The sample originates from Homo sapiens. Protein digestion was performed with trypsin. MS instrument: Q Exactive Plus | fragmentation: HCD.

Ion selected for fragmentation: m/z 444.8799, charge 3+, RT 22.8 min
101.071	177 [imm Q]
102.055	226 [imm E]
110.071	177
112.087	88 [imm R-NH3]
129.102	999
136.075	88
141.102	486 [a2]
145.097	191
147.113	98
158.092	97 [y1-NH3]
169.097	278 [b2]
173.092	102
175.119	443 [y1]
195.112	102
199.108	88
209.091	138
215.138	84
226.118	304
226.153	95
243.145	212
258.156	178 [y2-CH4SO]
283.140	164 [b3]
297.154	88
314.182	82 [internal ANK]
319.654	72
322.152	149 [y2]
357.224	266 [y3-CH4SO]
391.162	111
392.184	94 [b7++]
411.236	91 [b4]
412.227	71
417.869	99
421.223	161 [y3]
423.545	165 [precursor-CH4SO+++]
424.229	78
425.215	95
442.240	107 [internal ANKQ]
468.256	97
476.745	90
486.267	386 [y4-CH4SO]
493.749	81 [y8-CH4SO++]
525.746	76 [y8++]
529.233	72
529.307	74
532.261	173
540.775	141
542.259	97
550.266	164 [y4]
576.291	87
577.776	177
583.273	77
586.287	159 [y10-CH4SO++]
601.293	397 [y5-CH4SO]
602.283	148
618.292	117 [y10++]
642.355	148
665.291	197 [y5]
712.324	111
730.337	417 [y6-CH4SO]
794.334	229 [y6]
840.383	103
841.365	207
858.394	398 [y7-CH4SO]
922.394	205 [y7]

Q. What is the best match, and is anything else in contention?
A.
* PANKQEDEVM[Oxidation]R: confident

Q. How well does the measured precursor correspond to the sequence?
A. The computed m/z is 444.8786; the error is therefore +2.9 ppm.

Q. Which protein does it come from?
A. Actin-related protein 2/3 complex subunit 3 (ARPC3, O15145), residues 120 to 130.